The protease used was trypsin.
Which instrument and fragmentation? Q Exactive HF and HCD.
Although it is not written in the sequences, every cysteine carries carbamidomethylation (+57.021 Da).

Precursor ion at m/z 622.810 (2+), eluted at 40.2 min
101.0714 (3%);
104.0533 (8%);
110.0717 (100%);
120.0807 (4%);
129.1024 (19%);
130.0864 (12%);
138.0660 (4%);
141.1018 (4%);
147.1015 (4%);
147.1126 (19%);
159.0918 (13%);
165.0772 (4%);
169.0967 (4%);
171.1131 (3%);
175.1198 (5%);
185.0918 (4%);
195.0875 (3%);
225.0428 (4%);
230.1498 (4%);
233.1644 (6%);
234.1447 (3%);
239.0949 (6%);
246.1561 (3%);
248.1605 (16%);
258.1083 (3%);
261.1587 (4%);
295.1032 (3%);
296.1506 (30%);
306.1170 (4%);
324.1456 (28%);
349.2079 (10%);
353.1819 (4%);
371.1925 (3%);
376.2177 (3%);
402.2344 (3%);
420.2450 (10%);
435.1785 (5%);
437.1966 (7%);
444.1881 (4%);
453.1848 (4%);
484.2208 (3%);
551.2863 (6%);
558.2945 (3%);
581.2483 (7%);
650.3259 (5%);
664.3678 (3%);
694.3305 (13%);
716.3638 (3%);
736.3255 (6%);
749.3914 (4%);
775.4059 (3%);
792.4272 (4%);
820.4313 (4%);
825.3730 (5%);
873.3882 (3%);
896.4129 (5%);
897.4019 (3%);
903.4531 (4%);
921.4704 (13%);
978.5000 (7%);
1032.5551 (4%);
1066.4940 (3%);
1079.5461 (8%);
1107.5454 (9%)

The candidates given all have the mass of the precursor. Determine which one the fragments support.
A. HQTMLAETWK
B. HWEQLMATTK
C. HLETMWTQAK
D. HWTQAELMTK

Answer: B

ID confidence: 99%
Identified fragments: 101.0714 is immonium Q, 104.0533 is immonium M, 110.0717 is immonium H, 129.1024 is y1-H2O, 130.0864 is y1-NH3, 147.1126 is y1, 159.0918 is immonium W, 230.1498 is y2-H2O, 248.1605 is y2, 258.1083 is internal EQ, 296.1506 is a2, 324.1456 is b2, 349.2079 is y3, 353.1819 is internal EQL-H2O, 371.1925 is internal EQL, 402.2344 is y4-H2O, 420.2450 is y4, 435.1785 is b3-H2O, 444.1881 is internal WEQ, 453.1848 is b3, 551.2863 is y5, 581.2483 is b4, 664.3678 is y6, 694.3305 is b5, 775.4059 is y7-NH3, 792.4272 is y7, 825.3730 is b6, 896.4129 is b7, 903.4531 is y8-H2O, 921.4704 is y8, 1107.5454 is y9